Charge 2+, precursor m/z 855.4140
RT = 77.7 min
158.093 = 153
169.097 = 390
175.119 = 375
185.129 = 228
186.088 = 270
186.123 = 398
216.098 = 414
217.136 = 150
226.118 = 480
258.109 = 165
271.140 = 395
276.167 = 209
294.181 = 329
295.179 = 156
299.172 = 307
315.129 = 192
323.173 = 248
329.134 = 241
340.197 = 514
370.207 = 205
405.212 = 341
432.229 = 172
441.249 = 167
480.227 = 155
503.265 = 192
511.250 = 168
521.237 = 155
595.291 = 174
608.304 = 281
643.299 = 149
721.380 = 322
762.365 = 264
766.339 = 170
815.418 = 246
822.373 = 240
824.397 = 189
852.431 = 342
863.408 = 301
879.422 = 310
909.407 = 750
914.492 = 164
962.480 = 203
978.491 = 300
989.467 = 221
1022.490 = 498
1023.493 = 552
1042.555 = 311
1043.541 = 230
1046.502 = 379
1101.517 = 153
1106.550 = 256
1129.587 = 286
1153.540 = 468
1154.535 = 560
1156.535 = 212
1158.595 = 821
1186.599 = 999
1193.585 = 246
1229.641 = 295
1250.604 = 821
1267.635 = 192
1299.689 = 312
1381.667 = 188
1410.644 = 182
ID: AGSMLGSGAVIVM[+15.9949]DETR
Conf.: 99%
Modifications: oxidation on M13
Theoretical neutral mass: 1708.8124 Da
Error: +0.6 ppm
Bonds covered: 10 of 16
Annotated peaks:
175.119  y(1)
276.167  y(2)
405.212  y(3)
766.339  y(6)
879.422  y(7)
978.491  y(8)
1106.550  y(10)
1193.585  y(11)
1250.604  y(12)
216.098  b(3)
158.093  y(1)-17
914.492  y(8)-64
1042.555  y(10)-64
1129.587  y(11)-64
1186.599  y(12)-64
1299.689  y(13)-64

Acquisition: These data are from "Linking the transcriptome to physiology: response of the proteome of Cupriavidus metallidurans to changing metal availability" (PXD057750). Origin (species): Cupriavidus metallidurans CH34. Sample conditions: medium: Tris-buffered mineral salt medium with sodium gluconate. Digestion protease: trypsin. Fragmentation: HCD; instrument: Orbitrap Exploris 480.